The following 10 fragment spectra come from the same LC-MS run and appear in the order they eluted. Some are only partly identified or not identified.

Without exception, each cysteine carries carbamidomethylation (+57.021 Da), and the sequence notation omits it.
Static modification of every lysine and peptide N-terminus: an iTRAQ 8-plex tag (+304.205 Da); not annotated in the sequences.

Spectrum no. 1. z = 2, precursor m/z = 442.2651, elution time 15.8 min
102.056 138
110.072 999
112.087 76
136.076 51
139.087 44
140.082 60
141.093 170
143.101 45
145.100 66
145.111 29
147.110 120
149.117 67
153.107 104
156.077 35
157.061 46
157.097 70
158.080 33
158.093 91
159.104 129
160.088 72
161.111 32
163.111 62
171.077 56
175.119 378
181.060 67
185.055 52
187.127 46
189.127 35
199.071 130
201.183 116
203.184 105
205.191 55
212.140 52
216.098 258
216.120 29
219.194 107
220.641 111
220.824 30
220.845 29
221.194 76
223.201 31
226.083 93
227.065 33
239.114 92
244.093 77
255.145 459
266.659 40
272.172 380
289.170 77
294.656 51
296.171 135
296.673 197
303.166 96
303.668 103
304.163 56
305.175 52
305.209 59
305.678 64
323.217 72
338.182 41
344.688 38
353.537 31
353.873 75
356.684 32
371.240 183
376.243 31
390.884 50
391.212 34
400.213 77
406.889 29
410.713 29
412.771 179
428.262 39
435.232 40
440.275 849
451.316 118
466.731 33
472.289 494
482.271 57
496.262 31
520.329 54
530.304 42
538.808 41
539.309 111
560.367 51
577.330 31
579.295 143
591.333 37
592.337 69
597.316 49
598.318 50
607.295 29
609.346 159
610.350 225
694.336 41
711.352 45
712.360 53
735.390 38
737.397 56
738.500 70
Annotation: no assignments
Interpretation: no reliable match

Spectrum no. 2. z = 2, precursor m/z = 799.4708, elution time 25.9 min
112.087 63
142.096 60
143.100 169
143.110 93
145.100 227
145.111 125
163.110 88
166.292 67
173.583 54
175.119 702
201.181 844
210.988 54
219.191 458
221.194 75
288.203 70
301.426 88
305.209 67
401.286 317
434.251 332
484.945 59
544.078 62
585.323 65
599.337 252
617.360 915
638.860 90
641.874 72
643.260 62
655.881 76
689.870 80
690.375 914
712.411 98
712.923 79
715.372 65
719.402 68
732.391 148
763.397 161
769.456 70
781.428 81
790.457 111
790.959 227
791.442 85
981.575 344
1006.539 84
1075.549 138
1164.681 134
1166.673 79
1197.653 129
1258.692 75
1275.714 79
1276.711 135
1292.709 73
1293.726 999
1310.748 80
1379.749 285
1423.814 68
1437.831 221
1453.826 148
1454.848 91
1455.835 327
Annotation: {"y1": 175.119, "y2": 288.203, "y3": 401.286, "y5": 617.360, "y6": 732.391, "y7": 1164.681, "b1": 434.251, "b3": 981.575, "b5": 1197.653, "b5 2+": 599.337, "b6": 1310.748, "b6 2+": 655.881, "b7": 1423.814, "b7 2+": 712.411, "y6-NH3": 715.372, "b6-H2O": 1292.709, "b6-NH3": 1293.726, "prec-H2O 2+": 790.457, "prec-NH3 2+": 790.959, "Imm-R-NH3": 112.087}
Interpretation: EKDSELLR (65%)

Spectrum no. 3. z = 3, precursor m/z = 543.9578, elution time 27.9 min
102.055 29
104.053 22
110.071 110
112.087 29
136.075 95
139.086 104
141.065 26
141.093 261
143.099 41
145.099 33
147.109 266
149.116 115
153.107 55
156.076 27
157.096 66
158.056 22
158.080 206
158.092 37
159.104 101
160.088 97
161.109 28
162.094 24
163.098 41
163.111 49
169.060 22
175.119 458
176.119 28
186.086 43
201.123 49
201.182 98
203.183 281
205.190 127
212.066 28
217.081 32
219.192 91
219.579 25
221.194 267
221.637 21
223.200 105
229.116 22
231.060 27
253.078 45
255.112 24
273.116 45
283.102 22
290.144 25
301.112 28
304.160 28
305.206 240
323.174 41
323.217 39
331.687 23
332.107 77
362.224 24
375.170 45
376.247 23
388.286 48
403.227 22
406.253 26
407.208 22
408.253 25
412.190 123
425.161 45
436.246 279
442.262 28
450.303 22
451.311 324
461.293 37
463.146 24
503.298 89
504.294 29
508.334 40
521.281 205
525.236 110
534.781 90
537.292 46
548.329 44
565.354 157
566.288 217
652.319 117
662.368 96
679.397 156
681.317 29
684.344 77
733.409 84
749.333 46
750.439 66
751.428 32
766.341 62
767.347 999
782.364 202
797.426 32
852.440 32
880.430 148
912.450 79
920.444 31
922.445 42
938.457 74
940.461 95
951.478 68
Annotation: {"y1": 175.119, "y2": 304.160, "y3": 403.227, "y4": 566.288, "b3": 662.368, "b4": 733.409, "b6": 951.478, "y1-NH3": 158.092, "y7-NH3": 880.430, "Imm-E": 102.055, "Imm-M": 104.053, "Imm-R-NH3": 112.087, "Imm-Y": 136.075}
Interpretation: LDEASMIYVER (65%)

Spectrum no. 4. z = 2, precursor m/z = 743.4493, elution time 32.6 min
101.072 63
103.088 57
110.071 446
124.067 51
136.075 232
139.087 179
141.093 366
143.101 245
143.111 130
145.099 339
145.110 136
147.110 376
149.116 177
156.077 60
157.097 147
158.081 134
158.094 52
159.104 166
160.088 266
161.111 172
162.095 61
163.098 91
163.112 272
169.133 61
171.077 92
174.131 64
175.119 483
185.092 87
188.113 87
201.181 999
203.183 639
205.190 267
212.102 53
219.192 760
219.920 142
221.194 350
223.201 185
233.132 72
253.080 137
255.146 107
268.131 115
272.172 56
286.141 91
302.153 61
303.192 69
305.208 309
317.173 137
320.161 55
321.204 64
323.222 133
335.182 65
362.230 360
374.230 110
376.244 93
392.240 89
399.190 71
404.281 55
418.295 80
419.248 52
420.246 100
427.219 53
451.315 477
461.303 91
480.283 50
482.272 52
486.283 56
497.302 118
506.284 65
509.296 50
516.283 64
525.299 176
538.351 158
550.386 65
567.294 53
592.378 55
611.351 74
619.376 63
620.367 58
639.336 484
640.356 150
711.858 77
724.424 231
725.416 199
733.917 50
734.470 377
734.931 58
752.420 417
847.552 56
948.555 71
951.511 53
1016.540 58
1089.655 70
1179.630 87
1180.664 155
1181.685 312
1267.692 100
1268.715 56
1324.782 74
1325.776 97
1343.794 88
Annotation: {"y1": 451.315, "y2": 538.351, "y4": 734.470, "y5": 847.552, "b1": 362.230, "b2": 525.299, "b3": 639.336, "b4": 752.420, "b6": 948.555, "a2": 497.302, "a3": 611.351, "a4": 724.424, "prec-NH3 2+": 734.931, "Imm-Y": 136.075, "tag ion": 305.208}
Interpretation: GYNLPVSK (75%)

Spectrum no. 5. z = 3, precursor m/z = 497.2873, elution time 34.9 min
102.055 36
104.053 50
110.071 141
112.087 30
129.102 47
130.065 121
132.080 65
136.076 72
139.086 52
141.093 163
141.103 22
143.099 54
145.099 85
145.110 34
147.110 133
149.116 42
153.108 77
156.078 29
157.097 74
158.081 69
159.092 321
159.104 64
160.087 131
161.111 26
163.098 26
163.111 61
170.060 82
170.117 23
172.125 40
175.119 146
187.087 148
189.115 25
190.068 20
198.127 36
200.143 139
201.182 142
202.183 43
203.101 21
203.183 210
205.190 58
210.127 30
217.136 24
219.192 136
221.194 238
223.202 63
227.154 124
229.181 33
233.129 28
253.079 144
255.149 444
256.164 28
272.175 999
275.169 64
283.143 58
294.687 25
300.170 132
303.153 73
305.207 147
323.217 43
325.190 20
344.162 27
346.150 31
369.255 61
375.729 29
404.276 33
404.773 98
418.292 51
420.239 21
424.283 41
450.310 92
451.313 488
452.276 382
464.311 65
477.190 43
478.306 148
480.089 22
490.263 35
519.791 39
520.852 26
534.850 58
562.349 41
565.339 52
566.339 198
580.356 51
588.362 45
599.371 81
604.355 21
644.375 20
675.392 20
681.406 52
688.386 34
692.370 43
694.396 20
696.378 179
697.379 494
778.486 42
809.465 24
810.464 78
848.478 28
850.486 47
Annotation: {"y1": 451.313, "y2": 580.356, "y3": 681.406, "y6 2+": 519.791, "b1": 452.276, "b4": 809.465, "y2-H2O": 562.349, "a1": 424.283, "Imm-E": 102.055, "Imm-Y": 136.076}
Interpretation: FPPYTEK (50%)

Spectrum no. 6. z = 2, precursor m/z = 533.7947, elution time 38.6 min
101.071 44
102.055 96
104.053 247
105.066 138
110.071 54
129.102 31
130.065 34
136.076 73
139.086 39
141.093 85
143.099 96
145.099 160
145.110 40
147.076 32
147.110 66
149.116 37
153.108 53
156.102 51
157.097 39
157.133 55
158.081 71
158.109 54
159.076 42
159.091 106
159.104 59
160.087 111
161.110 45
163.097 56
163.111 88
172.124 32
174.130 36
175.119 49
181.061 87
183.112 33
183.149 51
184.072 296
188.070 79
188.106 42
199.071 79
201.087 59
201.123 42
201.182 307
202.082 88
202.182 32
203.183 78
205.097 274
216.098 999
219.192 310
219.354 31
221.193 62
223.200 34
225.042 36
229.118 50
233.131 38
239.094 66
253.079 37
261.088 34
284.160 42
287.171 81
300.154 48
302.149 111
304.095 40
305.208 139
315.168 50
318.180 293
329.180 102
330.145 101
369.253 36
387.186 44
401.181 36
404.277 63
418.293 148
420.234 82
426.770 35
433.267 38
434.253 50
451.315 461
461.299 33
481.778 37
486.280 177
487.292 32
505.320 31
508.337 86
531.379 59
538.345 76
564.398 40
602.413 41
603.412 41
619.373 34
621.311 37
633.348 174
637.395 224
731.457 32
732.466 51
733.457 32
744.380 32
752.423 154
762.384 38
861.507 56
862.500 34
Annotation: no assignments
Interpretation: unidentified

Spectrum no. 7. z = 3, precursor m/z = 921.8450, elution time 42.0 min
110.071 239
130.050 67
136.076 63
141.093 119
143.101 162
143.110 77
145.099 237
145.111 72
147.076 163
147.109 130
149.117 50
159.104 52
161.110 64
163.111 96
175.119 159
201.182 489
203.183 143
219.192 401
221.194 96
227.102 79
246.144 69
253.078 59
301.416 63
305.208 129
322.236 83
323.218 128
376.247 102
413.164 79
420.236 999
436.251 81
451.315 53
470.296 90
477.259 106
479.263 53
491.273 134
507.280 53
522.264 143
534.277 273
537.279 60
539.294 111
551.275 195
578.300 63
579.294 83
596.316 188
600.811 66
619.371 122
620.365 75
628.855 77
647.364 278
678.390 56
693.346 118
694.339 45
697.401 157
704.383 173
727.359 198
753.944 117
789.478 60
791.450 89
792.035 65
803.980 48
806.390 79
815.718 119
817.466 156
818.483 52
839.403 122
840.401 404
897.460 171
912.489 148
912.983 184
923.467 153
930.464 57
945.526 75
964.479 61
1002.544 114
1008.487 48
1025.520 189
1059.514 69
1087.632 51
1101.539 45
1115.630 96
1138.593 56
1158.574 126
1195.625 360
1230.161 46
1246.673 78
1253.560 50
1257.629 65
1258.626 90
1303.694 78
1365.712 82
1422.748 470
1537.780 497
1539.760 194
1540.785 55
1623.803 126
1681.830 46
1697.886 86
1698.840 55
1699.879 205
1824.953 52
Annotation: {"y1": 175.119, "y8": 930.464, "y9": 1059.514, "y10": 1158.574, "y11": 1257.629, "y16": 1824.953, "y16 2+": 912.983, "b1": 436.251, "b2": 507.280, "b3 2+": 470.296, "b7 2+": 697.401, "b8 2+": 753.944, "y11 isotope": 1258.626}
Interpretation: MAKPEEVLVVENEQGEVVR (80%)
Likely co-fragmented peptide: DGGIGIQGIM(ox)GPPGPR (2+, m/z 921.49): b2 477.259, b4 647.364, b5 704.383, y7 727.359, y9 897.460, b7 945.526, y10 1025.520, b9 1115.630, y12 1195.625, y15 1422.748

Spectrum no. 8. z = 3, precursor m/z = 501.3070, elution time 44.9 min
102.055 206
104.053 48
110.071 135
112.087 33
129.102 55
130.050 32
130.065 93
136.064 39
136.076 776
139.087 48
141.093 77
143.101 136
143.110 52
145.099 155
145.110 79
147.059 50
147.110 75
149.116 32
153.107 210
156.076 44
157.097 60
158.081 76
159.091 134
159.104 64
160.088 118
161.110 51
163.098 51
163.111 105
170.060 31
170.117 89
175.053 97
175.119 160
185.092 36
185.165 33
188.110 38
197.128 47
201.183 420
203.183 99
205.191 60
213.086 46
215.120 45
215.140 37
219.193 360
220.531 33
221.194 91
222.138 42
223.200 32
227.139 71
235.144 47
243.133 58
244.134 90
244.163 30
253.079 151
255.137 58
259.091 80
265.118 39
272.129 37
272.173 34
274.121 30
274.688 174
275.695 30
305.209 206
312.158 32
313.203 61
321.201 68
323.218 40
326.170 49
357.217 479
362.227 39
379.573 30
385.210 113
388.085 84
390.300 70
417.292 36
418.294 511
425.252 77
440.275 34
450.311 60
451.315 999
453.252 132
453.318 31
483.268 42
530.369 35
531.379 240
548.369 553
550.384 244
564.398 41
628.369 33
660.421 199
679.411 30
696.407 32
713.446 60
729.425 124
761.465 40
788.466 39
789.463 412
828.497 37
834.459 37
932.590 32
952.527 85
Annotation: {"y1": 451.315, "y2": 550.384, "y2 2+": 275.695, "y3": 713.446, "b1": 418.294, "b2": 531.379, "b3": 660.421, "b4": 789.463, "b5": 952.527, "a1": 390.300, "a4": 761.465, "Imm-E": 102.055, "Imm-Y": 136.076, "tag ion": 305.209}
Interpretation: ILEEYVK (80%)

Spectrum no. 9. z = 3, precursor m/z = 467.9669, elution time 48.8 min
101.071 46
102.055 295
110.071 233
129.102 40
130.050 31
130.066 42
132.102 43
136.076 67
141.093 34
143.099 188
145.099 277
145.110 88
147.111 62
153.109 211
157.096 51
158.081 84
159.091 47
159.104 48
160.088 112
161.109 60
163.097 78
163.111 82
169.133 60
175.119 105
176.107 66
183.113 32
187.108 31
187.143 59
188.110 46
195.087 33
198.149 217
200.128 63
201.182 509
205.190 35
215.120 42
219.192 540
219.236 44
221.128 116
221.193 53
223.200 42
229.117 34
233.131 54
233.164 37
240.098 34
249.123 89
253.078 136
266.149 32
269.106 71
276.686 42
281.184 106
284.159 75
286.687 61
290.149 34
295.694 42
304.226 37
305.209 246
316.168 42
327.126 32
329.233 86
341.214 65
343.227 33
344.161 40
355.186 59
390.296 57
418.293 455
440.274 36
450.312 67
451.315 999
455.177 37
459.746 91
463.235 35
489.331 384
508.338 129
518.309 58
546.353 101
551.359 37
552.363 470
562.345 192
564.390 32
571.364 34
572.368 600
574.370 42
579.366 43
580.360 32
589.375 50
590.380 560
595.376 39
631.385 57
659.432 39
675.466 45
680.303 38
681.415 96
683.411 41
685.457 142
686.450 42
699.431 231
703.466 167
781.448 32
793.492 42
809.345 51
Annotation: {"y1": 451.315, "y2": 552.363, "y2 2+": 276.686, "y3": 699.431, "b3": 590.380, "b4": 703.466, "y3-H2O": 681.415, "y3-H2O 2+": 341.214, "b3-H2O": 572.368, "b4-H2O": 685.457, "a4": 675.466, "tag ion": 305.209}
Interpretation: TLAIFTK (20%) or LTAIFTK (5%)
The peaks leave doubt about the order of one residue pair.

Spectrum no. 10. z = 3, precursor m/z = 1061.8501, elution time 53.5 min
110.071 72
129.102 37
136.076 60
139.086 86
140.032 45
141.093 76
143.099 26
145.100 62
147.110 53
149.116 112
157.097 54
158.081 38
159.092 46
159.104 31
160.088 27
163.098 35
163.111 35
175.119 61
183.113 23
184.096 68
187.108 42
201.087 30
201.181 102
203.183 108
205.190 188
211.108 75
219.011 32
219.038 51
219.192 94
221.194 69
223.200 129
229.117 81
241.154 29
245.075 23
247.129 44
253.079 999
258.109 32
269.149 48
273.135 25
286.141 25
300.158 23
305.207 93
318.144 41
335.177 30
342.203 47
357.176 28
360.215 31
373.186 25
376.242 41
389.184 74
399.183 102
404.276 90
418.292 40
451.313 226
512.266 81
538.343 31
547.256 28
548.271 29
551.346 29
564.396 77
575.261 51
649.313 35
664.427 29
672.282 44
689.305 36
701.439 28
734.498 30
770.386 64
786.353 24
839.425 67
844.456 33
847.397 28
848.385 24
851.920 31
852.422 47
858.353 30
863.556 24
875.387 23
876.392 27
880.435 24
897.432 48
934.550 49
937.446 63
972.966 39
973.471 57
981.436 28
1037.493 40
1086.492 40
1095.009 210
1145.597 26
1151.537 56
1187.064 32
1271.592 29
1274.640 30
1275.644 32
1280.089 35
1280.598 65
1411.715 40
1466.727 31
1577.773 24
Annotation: no assignments
Interpretation: no reliable match

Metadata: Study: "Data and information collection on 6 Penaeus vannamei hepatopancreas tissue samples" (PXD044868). In terms of species, the sample is from Penaeus vannamei. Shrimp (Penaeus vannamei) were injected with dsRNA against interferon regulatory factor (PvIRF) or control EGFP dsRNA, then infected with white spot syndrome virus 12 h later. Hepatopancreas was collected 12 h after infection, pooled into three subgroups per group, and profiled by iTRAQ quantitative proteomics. The sample: material: hepatopancreas; treatment: white spot syndrome virus infection; time: 12 h post infection. Protein digestion was performed with trypsin. Mass spectrometer: Q Exactive HF.